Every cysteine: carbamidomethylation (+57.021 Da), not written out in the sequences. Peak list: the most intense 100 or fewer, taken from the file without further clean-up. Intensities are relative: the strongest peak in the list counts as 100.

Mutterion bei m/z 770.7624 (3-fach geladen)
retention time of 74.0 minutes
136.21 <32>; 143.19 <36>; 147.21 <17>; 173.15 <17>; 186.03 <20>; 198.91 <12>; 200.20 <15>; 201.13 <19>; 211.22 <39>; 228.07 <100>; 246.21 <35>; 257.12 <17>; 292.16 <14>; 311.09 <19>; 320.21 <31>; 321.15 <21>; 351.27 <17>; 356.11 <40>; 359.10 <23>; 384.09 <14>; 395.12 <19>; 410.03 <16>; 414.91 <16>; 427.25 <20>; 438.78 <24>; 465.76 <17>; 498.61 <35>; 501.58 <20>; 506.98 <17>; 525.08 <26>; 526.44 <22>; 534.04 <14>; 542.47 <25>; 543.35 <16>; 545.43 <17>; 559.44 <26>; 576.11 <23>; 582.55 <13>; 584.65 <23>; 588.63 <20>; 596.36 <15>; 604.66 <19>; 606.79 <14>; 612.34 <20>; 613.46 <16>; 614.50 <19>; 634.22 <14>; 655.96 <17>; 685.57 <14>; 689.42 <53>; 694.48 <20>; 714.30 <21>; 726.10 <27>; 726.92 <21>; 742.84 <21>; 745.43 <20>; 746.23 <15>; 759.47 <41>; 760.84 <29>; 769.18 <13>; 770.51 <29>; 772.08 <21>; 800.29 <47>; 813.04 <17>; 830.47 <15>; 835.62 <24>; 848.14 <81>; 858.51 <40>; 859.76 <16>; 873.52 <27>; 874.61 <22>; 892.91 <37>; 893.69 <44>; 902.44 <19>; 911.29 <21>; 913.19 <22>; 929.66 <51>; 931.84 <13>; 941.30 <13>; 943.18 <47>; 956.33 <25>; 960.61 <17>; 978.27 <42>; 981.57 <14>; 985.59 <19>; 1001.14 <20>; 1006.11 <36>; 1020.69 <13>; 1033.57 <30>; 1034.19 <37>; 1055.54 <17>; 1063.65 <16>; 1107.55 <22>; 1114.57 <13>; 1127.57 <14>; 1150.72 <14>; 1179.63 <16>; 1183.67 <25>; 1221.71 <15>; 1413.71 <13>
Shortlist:
- VQQAVDAGKLDANAAVTVEALVK	confident
Monoisotopic mass: 2309.2591 Da
Error: +2.7 ppm
Backbone bonds with an ion: 16 of 22
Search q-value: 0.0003
Protein: Large ribosomal subunit protein uL15 (rplO, A9W4S1)
Residues: 81-103
Organism: Methylorubrum extorquens
Order taken from the database: V1-Q2, G8-K9, L10-A12, T17-V18, A20-L21
Fragment matches:
m/z 228.07: b2
m/z 929.66: y9
m/z 800.29: y16^2+
m/z 978.27: y20^2+
m/z 759.47: y7
m/z 858.51: y8
m/z 356.11: b3
m/z 892.91: y18^2+
m/z 246.21: y2
m/z 559.44: y5
m/z 835.62: y17^2+
m/z 1107.55: b11-H2O
m/z 526.44: b5
m/z 427.25: b4
m/z 655.96: b13^2+
m/z 147.21: y1
m/z 200.20: a2
m/z 1114.57: y11
m/z 941.30: b19^2+
m/z 1413.71: y14

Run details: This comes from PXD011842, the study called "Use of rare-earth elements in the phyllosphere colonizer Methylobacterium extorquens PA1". Sample organism: Methylorubrum extorquens PA1. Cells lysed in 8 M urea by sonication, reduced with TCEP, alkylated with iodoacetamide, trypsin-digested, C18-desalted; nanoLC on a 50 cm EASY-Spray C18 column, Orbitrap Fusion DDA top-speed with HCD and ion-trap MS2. The peptides result from digestion with trypsin. Acquisition: HCD on Orbitrap Fusion. MS2 resolution: low (0.5 m/z tolerance).